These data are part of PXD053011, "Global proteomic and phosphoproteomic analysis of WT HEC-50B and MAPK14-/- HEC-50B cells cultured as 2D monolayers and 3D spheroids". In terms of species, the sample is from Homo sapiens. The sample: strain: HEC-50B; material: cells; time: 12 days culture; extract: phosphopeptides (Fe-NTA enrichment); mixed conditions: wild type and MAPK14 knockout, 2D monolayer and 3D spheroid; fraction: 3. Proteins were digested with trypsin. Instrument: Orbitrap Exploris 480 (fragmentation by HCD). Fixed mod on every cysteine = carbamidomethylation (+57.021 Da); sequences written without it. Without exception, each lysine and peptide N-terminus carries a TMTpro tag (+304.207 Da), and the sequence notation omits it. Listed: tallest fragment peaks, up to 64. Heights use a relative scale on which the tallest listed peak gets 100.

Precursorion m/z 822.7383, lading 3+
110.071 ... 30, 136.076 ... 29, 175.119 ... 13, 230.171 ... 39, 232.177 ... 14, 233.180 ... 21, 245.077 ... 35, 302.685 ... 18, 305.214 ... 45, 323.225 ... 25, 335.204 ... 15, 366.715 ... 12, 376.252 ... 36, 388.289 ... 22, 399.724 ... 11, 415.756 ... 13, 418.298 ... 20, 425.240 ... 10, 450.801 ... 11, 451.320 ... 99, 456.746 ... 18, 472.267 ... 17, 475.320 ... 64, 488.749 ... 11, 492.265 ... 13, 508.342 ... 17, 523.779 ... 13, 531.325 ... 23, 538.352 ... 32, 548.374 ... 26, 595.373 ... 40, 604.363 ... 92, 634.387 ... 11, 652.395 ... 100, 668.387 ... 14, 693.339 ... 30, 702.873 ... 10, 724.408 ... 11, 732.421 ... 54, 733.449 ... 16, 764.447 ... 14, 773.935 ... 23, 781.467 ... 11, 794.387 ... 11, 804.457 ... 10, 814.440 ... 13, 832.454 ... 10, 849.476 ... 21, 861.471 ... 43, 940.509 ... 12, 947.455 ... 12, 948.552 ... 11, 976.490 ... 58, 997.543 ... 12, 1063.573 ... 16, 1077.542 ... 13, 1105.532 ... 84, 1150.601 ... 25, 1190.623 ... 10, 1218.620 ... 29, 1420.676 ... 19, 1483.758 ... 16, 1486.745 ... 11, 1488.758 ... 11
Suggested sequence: AVEQEDELSDVS(ph)QGGSK
Reliability: 99%
Chemical formula: C87[13C]14H167N22[15N]4O42P
Monoisotopic mass: 2465.1820 Da
Matched intensity: 59%
Backbone bonds with an ion: 14 of 16
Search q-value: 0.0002
From protein: C-Jun-amino-terminal kinase-interacting protein 4 (SPAG9, O60271)
Protein positions: 257-273
Fragment assignments:
245.077,int. ED
305.214,whole tag
376.252,b1
425.240,y6-H3PO4++
451.320,y1
475.320,b2
538.352,y2
595.373,y3
604.363,b3
634.387,y4-H2O
652.395,y4
732.421,b4
849.476,y6-H3PO4
861.471,b5
947.455,y6
948.552,y7-H3PO4
976.490,b6
1063.573,y8-H3PO4
1077.542,a7
1105.532,b7
1150.601,y9-H3PO4
1190.623,a8
1218.620,b8
1420.676,b10